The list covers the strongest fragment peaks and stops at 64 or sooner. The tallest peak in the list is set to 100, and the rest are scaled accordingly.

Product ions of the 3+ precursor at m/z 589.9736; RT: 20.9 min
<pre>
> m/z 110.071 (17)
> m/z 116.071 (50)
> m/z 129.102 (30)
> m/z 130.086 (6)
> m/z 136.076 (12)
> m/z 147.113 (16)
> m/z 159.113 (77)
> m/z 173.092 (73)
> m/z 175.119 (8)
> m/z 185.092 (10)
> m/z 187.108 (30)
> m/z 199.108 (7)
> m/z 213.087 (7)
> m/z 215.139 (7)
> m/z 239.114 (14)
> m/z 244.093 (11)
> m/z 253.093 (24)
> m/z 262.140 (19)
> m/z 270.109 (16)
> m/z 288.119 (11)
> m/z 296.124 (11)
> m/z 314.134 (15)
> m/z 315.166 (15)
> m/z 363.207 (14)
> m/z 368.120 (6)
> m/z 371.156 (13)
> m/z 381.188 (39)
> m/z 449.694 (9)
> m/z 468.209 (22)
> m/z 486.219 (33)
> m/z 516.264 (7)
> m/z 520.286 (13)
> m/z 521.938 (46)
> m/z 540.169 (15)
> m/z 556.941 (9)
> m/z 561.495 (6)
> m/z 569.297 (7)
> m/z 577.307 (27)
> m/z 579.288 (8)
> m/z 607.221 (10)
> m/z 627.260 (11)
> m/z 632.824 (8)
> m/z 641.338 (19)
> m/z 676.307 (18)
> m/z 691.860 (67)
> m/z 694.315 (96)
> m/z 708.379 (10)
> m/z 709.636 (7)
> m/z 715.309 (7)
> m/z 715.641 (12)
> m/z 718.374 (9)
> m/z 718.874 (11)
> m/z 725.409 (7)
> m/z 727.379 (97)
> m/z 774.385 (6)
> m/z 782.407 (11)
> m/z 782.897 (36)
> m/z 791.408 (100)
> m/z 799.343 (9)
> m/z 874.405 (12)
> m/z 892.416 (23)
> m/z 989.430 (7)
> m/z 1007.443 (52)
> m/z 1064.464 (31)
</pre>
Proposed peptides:
  SVQATQNSQVPAERPR: 0.99
Calculated mass: 1766.9024 Da; Explained intensity: 39%; Backbone bonds with an ion: 8 of 15; Measured neutral mass: 1766.899 Da; Order not fixed by the main ion series: S1-V2, S8-V10, P11-P15
What each peak is: [(159.113, "a2"), (175.119, "y1"), (187.108, "b2"), (315.166, "b3"), (363.207, "y6++"), (520.286, "y9++"), (577.307, "y10++"), (632.824, "y11-NH3++"), (641.338, "y11++"), (691.860, "y12++"), (708.379, "y6-NH3"), (718.374, "y13-H2O++"), (718.874, "y13-H2O++ iso1"), (725.409, "y6"), (727.379, "y13++"), (782.407, "y14-H2O++"), (782.897, "y14-NH3++"), (791.408, "y14++")]

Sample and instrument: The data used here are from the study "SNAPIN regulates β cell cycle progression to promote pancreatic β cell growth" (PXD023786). This sample is of Mus musculus origin. Experimental condition: strain: Min6; material: pancreatic beta cell line cells; treatment: anti-Flag pull-down; extract: Flag immunoprecipitation eluate. The sample was digested using trypsin. How were the spectra acquired? On Orbitrap Fusion Lumos, using HCD.